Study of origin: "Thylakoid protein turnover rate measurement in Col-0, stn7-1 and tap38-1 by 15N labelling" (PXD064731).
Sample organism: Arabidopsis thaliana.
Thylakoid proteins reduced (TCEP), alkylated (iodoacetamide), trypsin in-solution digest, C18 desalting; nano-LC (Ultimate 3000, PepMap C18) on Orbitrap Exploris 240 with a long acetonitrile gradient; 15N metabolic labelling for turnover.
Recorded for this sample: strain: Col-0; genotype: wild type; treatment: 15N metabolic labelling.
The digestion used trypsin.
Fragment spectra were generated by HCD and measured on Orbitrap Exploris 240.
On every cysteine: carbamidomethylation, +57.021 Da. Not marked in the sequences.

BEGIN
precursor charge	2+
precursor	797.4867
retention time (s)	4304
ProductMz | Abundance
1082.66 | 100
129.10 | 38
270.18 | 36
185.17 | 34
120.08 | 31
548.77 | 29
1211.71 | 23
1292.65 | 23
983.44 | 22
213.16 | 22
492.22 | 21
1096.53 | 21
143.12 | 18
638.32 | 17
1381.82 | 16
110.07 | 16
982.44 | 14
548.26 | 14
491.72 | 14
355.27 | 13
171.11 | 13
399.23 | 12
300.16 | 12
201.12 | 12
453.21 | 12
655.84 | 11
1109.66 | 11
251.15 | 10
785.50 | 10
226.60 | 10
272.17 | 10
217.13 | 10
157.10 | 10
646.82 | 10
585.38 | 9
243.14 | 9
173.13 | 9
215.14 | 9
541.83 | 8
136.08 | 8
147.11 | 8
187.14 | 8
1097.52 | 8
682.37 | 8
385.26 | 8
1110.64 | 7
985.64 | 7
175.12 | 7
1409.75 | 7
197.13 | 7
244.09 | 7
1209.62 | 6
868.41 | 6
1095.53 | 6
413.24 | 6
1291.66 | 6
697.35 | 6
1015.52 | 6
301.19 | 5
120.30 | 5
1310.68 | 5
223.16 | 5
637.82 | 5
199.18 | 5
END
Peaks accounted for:
y1+ +R	175.12
y2+ +P	272.17
y3+ +L	385.26
y5+ +SI	585.38
y7+ +TV	785.50
y10+ +PSL	1082.66
y10++	541.83
y11+ +E	1211.71
y13+ +GL	1381.82
b2+ +LV	213.16
b3+ +G	270.18
a2+	185.17
internal GLE	300.16
internal VGLE	399.23
Candidates:
  LVGLEPSLTVSILPR - 0.99
Monoisotopic mass: 1592.9501 Da | Precursor error: +5.5 ppm | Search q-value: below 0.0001 | Precursor neutral mass: 1592.959 Da | Order not shown by the fragments: L1-V2, P6-L8, T9-V10, S11-I12